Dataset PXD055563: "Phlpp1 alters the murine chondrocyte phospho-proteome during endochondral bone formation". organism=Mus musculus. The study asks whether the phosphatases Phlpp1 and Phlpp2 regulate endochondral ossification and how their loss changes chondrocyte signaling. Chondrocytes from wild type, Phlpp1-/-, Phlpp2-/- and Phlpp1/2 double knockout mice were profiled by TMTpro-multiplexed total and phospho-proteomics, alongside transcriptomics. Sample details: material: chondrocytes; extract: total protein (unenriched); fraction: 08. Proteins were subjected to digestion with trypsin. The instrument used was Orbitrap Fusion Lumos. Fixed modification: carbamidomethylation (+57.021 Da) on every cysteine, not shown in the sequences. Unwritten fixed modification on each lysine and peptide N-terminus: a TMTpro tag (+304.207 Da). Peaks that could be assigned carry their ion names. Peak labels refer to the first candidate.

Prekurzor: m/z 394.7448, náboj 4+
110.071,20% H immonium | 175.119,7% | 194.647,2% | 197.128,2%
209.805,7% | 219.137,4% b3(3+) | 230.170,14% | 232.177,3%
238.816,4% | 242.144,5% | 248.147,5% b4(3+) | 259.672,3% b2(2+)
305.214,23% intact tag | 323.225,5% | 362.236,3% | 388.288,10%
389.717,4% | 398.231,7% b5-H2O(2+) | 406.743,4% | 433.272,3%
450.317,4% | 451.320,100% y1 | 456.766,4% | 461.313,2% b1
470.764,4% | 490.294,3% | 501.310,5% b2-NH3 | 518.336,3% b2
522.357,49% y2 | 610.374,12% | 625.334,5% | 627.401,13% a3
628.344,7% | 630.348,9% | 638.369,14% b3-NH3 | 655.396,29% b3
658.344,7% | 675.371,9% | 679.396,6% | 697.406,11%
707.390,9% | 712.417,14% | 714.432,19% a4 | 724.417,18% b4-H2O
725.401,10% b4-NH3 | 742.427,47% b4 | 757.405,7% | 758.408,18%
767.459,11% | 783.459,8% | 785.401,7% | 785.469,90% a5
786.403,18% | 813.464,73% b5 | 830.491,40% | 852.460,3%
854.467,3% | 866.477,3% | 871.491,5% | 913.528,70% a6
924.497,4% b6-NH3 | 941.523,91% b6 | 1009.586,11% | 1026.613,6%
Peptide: RGHSAQIAK
Posterior probability: 99%
Other possibilities: none in contention
Modifications: only the fixed ones | Formula: C56[13C]14H120N18[15N]4O18 | Calculated monoisotopic mass: 1574.9502 Da | Error: -0.1 ppm | Matched intensity: 69% | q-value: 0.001 | Precursor neutral mass: 1574.950 Da | Stretches of unproven order: none